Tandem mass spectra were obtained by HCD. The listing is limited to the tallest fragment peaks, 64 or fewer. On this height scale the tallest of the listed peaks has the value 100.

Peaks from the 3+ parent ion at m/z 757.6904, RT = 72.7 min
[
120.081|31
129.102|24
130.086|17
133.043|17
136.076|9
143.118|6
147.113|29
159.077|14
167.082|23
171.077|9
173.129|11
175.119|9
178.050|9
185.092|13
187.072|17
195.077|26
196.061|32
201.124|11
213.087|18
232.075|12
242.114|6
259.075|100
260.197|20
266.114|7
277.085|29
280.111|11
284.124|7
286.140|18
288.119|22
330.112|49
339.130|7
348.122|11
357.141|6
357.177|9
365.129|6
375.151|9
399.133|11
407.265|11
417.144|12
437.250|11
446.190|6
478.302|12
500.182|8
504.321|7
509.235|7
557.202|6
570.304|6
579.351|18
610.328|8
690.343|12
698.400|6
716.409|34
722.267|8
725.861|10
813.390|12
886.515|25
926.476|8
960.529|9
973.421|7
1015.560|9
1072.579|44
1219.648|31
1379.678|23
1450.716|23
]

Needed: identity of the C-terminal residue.
Lysine, symbol K.

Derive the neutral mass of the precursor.
2270.049 Da, which is the difference m/z − 1.00728 multiplied by 3.

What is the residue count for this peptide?
21 residues in total.

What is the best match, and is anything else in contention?
1. EM(ox)ASTGEVAC(cam)FGEGIHTAFLK (very high, 99%)

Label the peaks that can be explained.
imm F at 120.081; y1-H2O at 129.102; y1-NH3 at 130.086; imm C(cam) at 133.043; y1 at 147.113; internal AS at 159.077; internal GE at 187.072; b2-CH4SO at 213.087; internal AC(cam) at 232.075; b2-H2O at 259.075; y2 at 260.197; b2 at 277.085; b3-CH4SO at 284.124; internal GEV at 286.140; internal TGE at 288.119; b3-H2O at 330.112; b3 at 348.122; internal GEVA at 357.177; internal C(cam)FG at 365.129; internal STGE at 375.151; y3 at 407.265; b4-H2O at 417.144; y4 at 478.302; y5 at 579.351; y11++ at 610.328; y12++ at 690.343; y6-H2O at 698.400; y6 at 716.409; b7 at 722.267; y13++ at 725.861; y8 at 886.515; y9 at 1015.560; y10 at 1072.579; y11 at 1219.648; y12 at 1379.678; y13 at 1450.716

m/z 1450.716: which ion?
Assignment for m/z 1450.716: y13, i.e. the last 13 residues (ACFGEGIHTAFLK), charge 1+.